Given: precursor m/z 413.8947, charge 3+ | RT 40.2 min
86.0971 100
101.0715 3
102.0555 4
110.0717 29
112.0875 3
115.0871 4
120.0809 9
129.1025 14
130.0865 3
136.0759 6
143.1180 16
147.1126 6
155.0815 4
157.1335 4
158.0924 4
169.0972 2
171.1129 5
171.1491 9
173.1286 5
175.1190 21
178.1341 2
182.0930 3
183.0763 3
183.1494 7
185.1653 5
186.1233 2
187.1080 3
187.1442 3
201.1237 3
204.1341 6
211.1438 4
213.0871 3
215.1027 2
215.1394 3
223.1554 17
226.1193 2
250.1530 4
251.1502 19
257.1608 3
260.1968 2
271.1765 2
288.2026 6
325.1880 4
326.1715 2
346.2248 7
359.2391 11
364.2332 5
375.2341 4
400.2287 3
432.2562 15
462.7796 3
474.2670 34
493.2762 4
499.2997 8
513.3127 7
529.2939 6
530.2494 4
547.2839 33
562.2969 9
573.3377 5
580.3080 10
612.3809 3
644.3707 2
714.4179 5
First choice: HILESIDGSLR
P(correct): 0.99
Mods: none | Formula: C53H90N16O18 | Error: +0.3 ppm | From protein: Oxidoreductase, aldo/keto reductase family (MXAN_6482, Q1CYB9) | Location: 98-108 | Protein's organism: Myxococcus xanthus | Neutral mass: 1238.662 Da | Stretches of unproven order: H1-I2
Explained peaks:
86.0971  imm. L/I
102.0555  imm. E
110.0717  imm. H
112.0875  imm. R-17
158.0924  y1-17
173.1286  internal-SI-28
175.1190  y1
201.1237  internal-SI
223.1554  a2
251.1502  b2
271.1765  y2-17
288.2026  y2
346.2248  b3-18
364.2332  b3
375.2341  y3
432.2562  y4
493.2762  b4
547.2839  y5
562.2969  b5-18
580.3080  b5

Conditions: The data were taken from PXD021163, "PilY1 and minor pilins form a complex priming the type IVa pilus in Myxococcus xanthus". Derived from Myxococcus xanthus DK 1622. Experimental condition: strain: DK1622 derivative. The peptides come from proteins digested with trypsin. MS/MS acquired on Q Exactive.